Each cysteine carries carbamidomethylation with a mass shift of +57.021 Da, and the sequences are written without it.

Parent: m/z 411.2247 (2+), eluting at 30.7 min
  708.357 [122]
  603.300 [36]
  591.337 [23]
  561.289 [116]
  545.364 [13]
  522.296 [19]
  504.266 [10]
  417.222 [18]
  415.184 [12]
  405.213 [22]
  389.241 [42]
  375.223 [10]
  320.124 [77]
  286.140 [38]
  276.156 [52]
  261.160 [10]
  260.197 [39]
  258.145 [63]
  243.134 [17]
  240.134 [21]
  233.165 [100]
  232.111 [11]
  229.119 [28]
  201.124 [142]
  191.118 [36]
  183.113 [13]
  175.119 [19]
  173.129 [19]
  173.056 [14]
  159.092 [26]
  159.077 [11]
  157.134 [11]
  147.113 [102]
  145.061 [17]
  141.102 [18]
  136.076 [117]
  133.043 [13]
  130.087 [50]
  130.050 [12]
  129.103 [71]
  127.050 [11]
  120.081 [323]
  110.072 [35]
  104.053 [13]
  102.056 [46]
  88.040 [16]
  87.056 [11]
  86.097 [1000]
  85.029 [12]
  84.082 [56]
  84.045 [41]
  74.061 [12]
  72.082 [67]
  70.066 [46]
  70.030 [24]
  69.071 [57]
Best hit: IFGDLEK (confidence 99%)
Mods: none
Calculated mass: 820.4331 Da
Matched intensity: 76%
Bond coverage: 6 of 6
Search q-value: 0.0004
Measured neutral mass: 820.435 Da
Order taken from the database: none
Explained peaks: 86.097: Imm-L/I, 120.081: Imm-F, 201.124: internal DL-CO, 708.357: y_6, 561.289: y_5, 147.113: y_1, 233.165: a_2, 320.124: internal FGD, 129.103: y_1-H2O, 258.145: y_2-H2O, 84.082: Imm-K-NH3, 276.156: y_2, 130.087: y_1-NH3, 102.056: Imm-E, 389.241: y_3, 84.045: Imm-E-H2O, 286.140: internal GDL, 229.119: internal DL, 243.134: internal LE, 145.061: internal GD-CO, 88.040: Imm-D, 173.056: internal GD, 415.184: internal GDLE, 504.266: y_4, 261.160: b_2

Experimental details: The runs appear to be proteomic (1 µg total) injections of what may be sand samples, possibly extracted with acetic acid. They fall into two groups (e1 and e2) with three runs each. The peptides result from digestion with trypsin. Precursor fragmentation: HCD.